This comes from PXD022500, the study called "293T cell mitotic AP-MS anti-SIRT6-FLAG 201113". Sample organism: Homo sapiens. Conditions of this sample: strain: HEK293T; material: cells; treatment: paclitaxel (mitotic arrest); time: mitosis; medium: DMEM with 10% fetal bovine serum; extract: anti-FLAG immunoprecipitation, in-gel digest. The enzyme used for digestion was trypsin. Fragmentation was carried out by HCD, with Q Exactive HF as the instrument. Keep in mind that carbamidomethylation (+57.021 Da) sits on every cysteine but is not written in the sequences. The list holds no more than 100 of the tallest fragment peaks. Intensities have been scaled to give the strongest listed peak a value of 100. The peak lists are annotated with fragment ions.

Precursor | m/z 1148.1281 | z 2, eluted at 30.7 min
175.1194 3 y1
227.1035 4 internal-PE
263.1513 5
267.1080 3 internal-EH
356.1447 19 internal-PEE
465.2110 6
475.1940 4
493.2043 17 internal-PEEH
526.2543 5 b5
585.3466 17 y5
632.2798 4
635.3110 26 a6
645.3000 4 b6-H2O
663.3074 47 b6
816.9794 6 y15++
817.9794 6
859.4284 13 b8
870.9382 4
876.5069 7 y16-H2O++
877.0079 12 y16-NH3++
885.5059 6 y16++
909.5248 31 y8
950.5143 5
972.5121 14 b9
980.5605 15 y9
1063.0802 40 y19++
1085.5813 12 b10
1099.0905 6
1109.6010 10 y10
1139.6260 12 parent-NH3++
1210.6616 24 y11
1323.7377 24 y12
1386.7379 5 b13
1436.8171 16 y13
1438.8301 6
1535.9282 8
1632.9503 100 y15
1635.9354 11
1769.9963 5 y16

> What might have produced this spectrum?
VAPEEHPVLLTEAPLNPKANR
Match confidence: 99%

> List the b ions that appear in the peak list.
b5, b6, b8, b9, b10 and b13.

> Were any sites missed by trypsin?
1 (after K18).